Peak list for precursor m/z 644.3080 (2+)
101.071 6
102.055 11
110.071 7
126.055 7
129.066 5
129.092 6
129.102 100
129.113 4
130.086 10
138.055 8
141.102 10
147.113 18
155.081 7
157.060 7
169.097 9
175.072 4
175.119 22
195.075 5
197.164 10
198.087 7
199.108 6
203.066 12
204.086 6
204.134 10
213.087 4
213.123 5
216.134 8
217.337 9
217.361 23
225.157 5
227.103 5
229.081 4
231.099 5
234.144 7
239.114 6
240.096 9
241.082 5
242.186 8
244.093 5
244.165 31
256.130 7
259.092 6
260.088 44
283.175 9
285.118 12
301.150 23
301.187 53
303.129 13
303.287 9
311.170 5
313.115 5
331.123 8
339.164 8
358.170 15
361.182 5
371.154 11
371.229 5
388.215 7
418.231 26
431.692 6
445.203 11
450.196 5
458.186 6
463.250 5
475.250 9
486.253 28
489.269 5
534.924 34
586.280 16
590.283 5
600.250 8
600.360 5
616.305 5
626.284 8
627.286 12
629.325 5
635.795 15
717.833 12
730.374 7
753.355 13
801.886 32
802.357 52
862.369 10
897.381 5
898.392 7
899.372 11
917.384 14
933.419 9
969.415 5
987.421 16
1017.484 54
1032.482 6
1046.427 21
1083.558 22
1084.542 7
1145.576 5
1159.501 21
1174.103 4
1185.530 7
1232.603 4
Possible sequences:
* KLEDPDDSSPGK (0.99)
Formula: C53H86N14O23
Precursor error: +1.9 ppm
Intensity explained: 35%
Protein match: Raftlin-2 (RFTN2, Q52LD8)
Taxon: Homo sapiens
Peaks accounted for: 147.113 [y1] | 204.134 [y2] | 301.187 [y3] | 388.215 [y4] | 475.250 [y5] | 590.283 [y6] | 802.357 [y8] | 917.384 [y9] | 1046.427 [y10] | 1159.501 [y11] | 242.186 [b2] | 371.229 [b3] | 486.253 [b4] | 987.421 [b9] | 129.102 [y1-H2O] | 130.086 [y1-NH3] | 283.175 [y3-H2O] | 899.372 [y9-H2O] | 225.157 [b2-NH3] | 969.415 [b9-H2O] | 635.795 [precursor-NH3^2] | 102.055 [imm. E]
Likely co-fragmented peptide: SDGAPASDSKPGSSEAAPSSK (3+), giving 203.066 [b2] | 234.144 [y2] | 260.088 [b3] | 331.123 [b4] | 418.231 [y4] | 489.269 [y5] | 1017.484 [y11] | 1145.576 [y12] | 1232.603 [y13]

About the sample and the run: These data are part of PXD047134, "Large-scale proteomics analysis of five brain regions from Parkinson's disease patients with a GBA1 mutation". organism=Homo sapiens. Digestion: trypsin. Instrument: Q Exactive HF (fragmentation by HCD).